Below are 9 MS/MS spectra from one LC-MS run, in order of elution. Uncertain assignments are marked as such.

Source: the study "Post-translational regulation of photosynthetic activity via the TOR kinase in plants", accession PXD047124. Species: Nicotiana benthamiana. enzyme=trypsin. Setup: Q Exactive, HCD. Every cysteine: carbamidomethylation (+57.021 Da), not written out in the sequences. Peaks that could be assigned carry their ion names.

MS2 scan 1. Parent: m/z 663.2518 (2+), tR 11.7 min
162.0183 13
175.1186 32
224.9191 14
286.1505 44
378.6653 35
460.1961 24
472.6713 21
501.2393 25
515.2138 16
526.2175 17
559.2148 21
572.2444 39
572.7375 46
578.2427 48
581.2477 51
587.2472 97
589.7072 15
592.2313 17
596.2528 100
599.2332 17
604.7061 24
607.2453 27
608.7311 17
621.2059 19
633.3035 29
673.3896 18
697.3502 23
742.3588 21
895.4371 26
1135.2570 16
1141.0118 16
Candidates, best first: unidentified

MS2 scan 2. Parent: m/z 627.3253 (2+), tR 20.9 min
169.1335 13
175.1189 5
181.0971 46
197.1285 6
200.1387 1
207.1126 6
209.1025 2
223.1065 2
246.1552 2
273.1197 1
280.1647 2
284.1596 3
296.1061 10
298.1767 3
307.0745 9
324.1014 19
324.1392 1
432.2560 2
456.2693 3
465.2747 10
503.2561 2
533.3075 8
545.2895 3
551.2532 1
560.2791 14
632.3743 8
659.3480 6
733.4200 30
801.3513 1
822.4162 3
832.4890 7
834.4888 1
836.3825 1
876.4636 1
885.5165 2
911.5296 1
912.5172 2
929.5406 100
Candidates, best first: no confident match

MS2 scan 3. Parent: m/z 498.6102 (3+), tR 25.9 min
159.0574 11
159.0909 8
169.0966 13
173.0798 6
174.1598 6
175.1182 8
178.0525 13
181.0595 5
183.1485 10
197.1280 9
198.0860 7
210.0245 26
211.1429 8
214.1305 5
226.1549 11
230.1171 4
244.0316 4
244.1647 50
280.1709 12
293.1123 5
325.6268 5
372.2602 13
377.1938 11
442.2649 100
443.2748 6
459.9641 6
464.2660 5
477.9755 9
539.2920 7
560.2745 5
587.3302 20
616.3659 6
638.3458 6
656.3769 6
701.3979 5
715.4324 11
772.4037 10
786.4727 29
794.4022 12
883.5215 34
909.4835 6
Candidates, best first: no peptide assigned

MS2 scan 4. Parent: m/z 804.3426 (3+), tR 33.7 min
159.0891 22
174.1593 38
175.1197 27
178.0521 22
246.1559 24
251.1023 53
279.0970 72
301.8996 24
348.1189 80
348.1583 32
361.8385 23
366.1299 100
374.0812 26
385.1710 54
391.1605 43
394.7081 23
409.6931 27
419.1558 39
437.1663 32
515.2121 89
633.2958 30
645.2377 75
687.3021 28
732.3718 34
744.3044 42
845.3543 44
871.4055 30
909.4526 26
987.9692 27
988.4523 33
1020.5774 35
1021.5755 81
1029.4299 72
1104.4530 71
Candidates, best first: unknown

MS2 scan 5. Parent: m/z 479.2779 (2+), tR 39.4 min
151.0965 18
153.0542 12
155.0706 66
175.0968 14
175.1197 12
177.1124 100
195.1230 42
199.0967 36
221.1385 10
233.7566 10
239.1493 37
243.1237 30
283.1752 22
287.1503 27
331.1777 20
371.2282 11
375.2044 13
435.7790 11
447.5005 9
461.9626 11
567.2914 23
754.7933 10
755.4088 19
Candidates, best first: unassigned

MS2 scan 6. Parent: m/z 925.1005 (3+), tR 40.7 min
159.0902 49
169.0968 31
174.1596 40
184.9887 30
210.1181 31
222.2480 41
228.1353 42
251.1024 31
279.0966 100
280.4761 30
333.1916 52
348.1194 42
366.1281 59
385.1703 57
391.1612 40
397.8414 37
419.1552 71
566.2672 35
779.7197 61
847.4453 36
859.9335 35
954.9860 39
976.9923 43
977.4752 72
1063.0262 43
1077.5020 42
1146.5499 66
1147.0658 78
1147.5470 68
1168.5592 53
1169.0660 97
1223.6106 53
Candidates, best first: unassigned

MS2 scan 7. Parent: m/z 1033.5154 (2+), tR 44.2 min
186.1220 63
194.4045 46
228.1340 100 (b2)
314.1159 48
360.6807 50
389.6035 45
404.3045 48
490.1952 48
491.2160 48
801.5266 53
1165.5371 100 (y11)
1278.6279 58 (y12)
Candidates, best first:
- NLVSWTSIISGYAMHGMAK - low

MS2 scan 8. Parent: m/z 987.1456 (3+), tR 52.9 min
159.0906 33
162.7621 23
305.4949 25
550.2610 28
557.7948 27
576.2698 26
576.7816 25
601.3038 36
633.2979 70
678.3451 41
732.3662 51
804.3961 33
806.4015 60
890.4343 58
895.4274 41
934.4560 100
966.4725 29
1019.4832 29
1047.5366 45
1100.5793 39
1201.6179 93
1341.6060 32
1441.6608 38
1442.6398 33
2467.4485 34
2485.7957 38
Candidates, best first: no confident match

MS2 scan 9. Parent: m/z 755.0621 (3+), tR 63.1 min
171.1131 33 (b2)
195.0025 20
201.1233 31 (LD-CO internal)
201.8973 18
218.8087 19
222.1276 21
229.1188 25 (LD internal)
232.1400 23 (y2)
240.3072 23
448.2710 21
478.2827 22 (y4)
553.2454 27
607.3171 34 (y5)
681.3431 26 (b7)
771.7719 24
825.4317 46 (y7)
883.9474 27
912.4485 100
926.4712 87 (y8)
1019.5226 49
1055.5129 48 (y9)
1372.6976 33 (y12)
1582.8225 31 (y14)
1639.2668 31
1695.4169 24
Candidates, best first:
- AVLDPANPLGFLETAFEFVGR - fairly high
Formula: C106H159N25O30
Calculated mass: 2262.1685 Da
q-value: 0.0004
Stretches of unproven order: A1-V2, L3-N7, P8-L9, G10-L12, A15-F16, F18-V19, G20-R21